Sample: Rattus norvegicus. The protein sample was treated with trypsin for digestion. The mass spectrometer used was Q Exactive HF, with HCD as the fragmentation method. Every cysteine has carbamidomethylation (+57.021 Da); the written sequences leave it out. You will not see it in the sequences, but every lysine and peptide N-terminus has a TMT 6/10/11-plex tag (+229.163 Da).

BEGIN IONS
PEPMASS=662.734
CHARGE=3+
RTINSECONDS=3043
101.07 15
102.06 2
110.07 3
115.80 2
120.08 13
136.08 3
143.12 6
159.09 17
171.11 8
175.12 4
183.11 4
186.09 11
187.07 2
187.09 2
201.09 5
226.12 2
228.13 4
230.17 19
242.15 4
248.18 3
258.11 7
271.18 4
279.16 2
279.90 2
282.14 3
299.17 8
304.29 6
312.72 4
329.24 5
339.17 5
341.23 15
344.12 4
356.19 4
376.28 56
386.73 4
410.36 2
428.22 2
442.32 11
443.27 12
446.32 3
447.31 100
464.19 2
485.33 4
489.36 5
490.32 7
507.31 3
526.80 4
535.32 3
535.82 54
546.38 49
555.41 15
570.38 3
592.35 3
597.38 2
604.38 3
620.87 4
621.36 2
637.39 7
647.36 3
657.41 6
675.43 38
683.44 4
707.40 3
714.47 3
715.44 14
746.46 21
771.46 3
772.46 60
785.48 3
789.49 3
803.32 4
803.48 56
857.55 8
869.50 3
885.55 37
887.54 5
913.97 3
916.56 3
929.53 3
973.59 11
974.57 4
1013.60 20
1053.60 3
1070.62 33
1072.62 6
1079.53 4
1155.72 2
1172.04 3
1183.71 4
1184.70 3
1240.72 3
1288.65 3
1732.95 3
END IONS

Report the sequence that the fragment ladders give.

Precursor m/z = 662.734, charge = 3+, neutral mass = 1985.180 Da.

y ions, from the C-terminus, starting at water plus a proton (19.018):
y1 376.28: +357.26 = K(+229.16)
y2 447.31: +71.03 = A
y3 546.38: +99.07 = V
y4 675.43: +129.05 = E
y5 746.46: +71.03 = A
y6 803.48: +57.02 = G
y7 916.56: +113.08 = L/I
y8 973.59: +57.03 = G
Delta mass, final y ion to intact peptide (MH+): 1012.60 = a gap, not read here

For the b series, read from the N-terminus and start from a proton (1.007):
b1 329.24: +328.23 = V with the terminal +229.16
b2 442.32: +113.08 = L/I
b3 555.41: +113.09 = L/I
b4 715.44: +160.03 = C(+57.02)
b5 772.46: +57.02 = G
b6 885.55: +113.09 = L/I
b7 1013.60: +128.05 = Q
b8 1070.62: +57.02 = G
b9 1183.71: +113.09 = L/I
b10 1240.72: +57.01 = G

Peptide matched to the spectrum: VLLCGLQGLGAEVAK, computed mass 1985.175 Da. The steps do not tell L from I, so the letters chosen there are not shown by the ladders.

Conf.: very high, 99%
Fragment matches: 376.28 is y1; 447.31 is y2; 546.38 is y3; 675.43 is y4; 746.46 is y5; 803.48 is y6; 916.56 is y7; 973.59 is y8; 329.24 is b1; 442.32 is b2; 555.41 is b3; 715.44 is b4; 772.46 is b5; 885.55 is b6; 1013.60 is b7; 1070.62 is b8; 1183.71 is b9; 1240.72 is b10; 657.41 is y4-H2O; 785.48 is y6-H2O; 1053.60 is b8-NH3; 857.55 is a6; 1155.72 is a9; 143.12 is internal GL-CO; 171.11 is internal GL; 186.09 is internal QG; 201.09 is internal AE; 228.13 is internal GLG; 242.15 is internal LQ; 258.11 is internal GAE; 299.17 is internal GLQ; 356.19 is internal GLQG; 101.07 is imm Q; 102.06 is imm E; 230.17 is whole tag